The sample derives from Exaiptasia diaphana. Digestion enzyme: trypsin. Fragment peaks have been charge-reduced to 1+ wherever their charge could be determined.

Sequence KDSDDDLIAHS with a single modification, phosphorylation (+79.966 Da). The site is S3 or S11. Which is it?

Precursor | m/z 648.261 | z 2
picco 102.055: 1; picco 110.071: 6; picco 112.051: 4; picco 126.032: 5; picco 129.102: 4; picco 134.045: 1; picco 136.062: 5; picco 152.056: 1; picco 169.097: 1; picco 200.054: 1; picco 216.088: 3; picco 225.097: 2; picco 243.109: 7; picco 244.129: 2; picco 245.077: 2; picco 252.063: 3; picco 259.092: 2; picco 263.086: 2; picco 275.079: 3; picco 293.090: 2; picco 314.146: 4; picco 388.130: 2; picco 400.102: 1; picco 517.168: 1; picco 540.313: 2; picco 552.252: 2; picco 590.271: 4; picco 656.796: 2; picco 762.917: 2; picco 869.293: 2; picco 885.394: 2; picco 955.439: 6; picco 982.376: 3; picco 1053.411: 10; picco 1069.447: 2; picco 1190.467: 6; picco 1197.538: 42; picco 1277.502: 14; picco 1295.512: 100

The ions y2 at 243.109, b9 at 1053.411 and b10 at 1190.467 fit S3 and not S11. The answer is S3, corresponding to KDS[Phospho]DDDLIAHS.

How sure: secure
Peak labels: y2 +HS at 243.11, y3 +A at 314.15, y5 +LI at 540.31, y8 +DDD at 885.39, b2 +KD at 244.13, b7 at 869.29, b8 +I at 982.38, b9 +A at 1053.41, b10 +H at 1190.47, y2-H2O at 225.10, y10-H3PO4 at 1069.45, b9-H3PO4 at 955.44, precursor at 1295.51, H immonium at 110.07